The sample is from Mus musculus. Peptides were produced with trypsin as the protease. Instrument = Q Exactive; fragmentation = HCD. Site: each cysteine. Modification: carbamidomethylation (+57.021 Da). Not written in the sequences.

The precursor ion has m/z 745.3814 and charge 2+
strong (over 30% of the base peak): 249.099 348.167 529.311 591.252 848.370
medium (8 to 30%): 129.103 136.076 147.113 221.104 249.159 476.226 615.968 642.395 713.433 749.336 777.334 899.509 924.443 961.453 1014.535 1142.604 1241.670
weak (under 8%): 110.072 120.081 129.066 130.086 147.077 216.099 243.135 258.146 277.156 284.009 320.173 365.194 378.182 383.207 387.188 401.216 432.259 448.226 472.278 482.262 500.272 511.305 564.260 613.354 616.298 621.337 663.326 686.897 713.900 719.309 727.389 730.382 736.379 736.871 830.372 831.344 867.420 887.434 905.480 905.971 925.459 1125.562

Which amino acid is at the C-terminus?
Lysine (K)

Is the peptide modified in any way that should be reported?
Yes, this peptide has cyclisation to pyroglutamate on the N-terminus.

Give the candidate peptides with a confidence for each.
{"[Gln->pyro-Glu]-QHVQDWAIPREK": "secure, 99%"}

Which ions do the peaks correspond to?
- imm. H, 110.072
- y1-H2O, 129.103
- y1-NH3, 130.086
- y1, 147.113
- a2, 221.104
- b2, 249.099
- y2-H2O, 258.146
- a3, 320.173
- b3, 348.167
- internal-HVQ, 365.194
- internal-PRE, 383.207
- y3, 432.259
- b4, 476.226
- y4-H2O, 511.305
- y4, 529.311
- b5, 591.252
- y10^2, 621.337
- y5, 642.395
- b11-H2O^2, 663.326
- y6, 713.433
- prec-H2O^2, 736.379
- prec-NH3^2, 736.871
- a6, 749.336
- b6, 777.334
- b7-NH3, 831.344
- b7, 848.370
- y7, 899.509
- b8, 961.453
- y8, 1014.535
- y9-NH3, 1125.562
- y9, 1142.604
- y10, 1241.670

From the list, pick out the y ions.
y1, y3, y4, y5, y6, y7, y8, y9 and y10.

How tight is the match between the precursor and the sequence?
Against the calculated m/z of 745.3810, the error is +0.6 ppm.